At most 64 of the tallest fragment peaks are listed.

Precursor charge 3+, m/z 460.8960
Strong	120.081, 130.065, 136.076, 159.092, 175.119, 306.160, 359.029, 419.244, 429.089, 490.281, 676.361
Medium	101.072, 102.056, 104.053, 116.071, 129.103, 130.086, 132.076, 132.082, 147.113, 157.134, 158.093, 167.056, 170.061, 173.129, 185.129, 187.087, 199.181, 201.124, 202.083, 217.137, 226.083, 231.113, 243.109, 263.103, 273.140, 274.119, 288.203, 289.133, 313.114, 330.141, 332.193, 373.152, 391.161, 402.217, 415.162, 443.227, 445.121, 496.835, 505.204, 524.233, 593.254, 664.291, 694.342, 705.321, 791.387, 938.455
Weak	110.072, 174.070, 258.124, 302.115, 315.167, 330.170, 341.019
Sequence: ISNQFDWALMR
ID confidence: 99%
PTMs: none
Formula: C62H93N17O17S
Precursor error: +0.4 ppm
From protein: Leucine-rich PPR motif-containing protein, mitochondrial (LRPPRC, P42704)
Residues: 79-89
Species: Homo sapiens
Observed mass: 1379.666 Da
Order not shown by the fragments: I1-S2
Ion assignments: {"175.119": "y1 +R", "306.160": "y2 +M", "419.244": "y3 +L", "490.281": "y4 +A", "676.361": "y5 +W", "791.387": "y6 +D", "938.455": "y7 +F", "201.124": "b2 +IS", "315.167": "b3 +N", "443.227": "b4 +Q", "705.321": "b6 +FD", "158.093": "y1-NH3", "289.133": "y2-NH3", "402.217": "y3-NH3", "330.170": "y5-NH3++", "173.129": "a2", "157.134": "internal-AL-CO", "185.129": "internal-AL", "202.083": "internal-SN", "243.109": "internal-NQ", "258.124": "internal-WA", "263.103": "internal-FD", "274.119": "internal-DW-CO", "302.115": "internal-DW", "330.141": "internal-SNQ", "373.152": "internal-DWA", "391.161": "internal-QFD", "505.204": "internal-NQFD", "101.072": "immonium Q", "104.053": "immonium M", "120.081": "immonium F", "159.092": "immonium W"}

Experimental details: The sample material stems from Homo sapiens. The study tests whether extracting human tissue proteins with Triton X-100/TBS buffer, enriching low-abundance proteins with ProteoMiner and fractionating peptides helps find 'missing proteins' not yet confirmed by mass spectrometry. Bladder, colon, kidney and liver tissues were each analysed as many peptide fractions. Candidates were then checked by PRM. Sample conditions: material: bladder tissue; method: LC-MS/MS, Q Exactive HF. The sample was digested using trypsin. Fragmentation technique: HCD.